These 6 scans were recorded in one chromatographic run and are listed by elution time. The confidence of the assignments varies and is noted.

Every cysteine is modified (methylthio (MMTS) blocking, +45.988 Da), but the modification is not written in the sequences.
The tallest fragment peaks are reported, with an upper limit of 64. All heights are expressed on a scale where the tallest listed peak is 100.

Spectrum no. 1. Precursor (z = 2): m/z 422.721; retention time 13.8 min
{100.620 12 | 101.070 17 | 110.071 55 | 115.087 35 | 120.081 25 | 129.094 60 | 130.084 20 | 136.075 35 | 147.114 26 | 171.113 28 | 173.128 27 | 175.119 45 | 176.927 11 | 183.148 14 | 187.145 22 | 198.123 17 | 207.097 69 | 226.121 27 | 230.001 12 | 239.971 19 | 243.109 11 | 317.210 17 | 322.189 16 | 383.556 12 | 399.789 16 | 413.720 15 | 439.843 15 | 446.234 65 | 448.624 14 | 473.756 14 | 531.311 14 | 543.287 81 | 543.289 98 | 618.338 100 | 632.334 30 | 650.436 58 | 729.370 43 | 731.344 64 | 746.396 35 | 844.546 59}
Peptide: IGMPPSSR (fairly high)
Modified residues: none | Molecular formula: C35H61N11O11S | Bond coverage: 5 of 7 | Order taken from the database: P5-S7
Assigned peaks:
m/z 171.11: b2
m/z 175.12: y1
m/z 413.72: precursor-18^2
m/z 446.23: y4
m/z 543.29: y5
m/z 731.34: y7

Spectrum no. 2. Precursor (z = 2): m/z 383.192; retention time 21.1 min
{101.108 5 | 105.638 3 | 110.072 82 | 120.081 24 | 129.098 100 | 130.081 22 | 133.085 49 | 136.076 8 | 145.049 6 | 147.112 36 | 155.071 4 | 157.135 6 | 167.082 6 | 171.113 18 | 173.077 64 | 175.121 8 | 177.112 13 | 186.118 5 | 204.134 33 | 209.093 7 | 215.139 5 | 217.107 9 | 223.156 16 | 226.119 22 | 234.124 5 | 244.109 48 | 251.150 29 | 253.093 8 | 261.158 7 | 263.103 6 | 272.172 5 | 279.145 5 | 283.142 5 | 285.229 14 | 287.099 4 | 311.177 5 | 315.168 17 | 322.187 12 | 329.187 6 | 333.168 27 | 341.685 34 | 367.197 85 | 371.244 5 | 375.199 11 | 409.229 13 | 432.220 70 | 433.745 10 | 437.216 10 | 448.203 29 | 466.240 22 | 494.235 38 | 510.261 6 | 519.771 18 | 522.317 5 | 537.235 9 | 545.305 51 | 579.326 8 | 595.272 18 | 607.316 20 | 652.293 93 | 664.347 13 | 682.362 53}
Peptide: LGFDEGK (medium)
Assigned peaks:
m/z 101.11: imm(K)
m/z 120.08: imm(F)
m/z 147.11: y1
m/z 171.11: b2
m/z 204.13: y2
m/z 315.17: y3-18
m/z 448.20: y4
m/z 595.27: y5
m/z 652.29: y6

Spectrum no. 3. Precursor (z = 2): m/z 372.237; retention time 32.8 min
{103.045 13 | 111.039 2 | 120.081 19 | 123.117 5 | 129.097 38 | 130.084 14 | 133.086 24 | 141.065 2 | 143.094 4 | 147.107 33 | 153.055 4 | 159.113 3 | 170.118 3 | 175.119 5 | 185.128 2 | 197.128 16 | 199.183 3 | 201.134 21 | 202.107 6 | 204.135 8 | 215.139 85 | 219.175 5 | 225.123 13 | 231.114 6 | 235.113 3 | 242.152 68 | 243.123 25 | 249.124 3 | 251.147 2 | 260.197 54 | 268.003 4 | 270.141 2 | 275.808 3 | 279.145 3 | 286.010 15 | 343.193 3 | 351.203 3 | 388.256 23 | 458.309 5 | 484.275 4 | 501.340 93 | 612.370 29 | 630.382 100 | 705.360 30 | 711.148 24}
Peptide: IELGAKL (medium)
Assigned peaks:
m/z 215.14: a2
m/z 225.12: b2-18
m/z 242.15: internal-LGA
m/z 260.20: y2
m/z 388.26: y4
m/z 484.28: b5
m/z 501.34: y5
m/z 612.37: b6
m/z 630.38: y6

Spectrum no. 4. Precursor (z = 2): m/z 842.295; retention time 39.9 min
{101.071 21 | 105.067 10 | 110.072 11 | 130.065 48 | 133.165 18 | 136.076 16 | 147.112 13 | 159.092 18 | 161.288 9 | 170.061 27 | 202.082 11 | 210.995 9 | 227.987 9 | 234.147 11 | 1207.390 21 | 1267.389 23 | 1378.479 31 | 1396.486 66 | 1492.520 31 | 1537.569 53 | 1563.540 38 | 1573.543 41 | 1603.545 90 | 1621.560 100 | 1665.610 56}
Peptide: unassigned

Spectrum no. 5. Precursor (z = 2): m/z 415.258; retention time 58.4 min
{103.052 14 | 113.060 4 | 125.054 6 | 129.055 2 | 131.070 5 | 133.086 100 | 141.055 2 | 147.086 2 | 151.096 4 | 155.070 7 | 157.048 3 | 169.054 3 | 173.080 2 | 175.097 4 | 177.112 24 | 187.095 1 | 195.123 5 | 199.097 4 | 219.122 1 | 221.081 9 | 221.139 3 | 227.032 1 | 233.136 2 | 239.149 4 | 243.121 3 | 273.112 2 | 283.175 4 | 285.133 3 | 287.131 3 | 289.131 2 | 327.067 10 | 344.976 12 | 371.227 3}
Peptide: unidentified

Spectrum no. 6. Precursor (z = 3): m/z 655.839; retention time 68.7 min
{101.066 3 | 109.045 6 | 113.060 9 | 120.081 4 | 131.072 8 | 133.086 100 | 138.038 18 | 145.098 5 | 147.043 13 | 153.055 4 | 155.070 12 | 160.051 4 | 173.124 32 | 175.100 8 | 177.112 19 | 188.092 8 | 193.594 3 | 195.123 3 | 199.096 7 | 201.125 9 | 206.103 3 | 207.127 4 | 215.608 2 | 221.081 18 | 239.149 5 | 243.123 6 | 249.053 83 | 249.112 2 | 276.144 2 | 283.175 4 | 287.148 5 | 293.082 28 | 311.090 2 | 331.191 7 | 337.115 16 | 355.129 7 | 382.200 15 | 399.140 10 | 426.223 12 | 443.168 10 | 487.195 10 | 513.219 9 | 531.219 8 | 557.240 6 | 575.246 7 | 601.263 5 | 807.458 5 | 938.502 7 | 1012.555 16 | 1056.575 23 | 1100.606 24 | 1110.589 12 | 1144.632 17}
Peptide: none found

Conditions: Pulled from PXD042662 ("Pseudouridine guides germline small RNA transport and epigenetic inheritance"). The specimen is from Arabidopsis thaliana. The study asks whether pseudouridine marks inherited germline small RNAs in Arabidopsis and mouse. This proteomics part immunoprecipitates GFP-tagged NHP2, a cofactor of the pseudouridine synthase DKC1, from Arabidopsis plants and compares it with control immunoprecipitations from wild-type Col-0 plants to find interacting proteins such as Argonautes. Sample conditions: extract: anti-GFP immunoprecipitation. The digesting enzyme was trypsin. Acquisition was done on Orbitrap Exploris 480.